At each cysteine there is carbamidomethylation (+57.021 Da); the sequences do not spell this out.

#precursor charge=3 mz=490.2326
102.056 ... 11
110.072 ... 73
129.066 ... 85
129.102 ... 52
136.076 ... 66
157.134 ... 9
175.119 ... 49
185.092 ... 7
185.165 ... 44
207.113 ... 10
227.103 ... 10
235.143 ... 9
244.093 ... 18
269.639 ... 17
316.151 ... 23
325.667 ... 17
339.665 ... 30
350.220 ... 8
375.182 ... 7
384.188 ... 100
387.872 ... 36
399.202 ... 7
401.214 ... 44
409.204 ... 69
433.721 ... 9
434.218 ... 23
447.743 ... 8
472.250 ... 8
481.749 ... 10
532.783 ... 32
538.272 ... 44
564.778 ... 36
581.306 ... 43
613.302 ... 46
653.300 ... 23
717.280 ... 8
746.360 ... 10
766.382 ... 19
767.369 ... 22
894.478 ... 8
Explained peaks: immonium E 102.056, immonium H 110.072, b2 129.066, y1 175.119, internal PS 185.092, internal PE 227.103, b3 244.093, y4++ 269.639, y6-NH3++ 375.182, y3-NH3 384.188, y3 401.214, y10+++ 409.204, y7++ 447.743, y4 538.272, y9++ 564.778, y10-CH4SO++ 581.306, y10++ 613.302, y5 653.300, y6 766.382, y7 894.478
Candidate: GADPSM(+15.99)KIDHPER, probability 99%
Chemical formula: C60H97N19O22S | Monoisotopic mass: 1467.6776 Da | Precursor error: -1.1 ppm | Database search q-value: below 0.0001 | From protein: Uncharacterized protein (MXAN_4157, Q1D4U1) | Residues: 232-244 | Species: Myxococcus xanthus | Observed mass: 1467.676 Da

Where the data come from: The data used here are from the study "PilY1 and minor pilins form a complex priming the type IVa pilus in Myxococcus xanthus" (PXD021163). The sample was taken from Myxococcus xanthus DK 1622. Proteins were proteolysed with trypsin. Instrument: Q Exactive.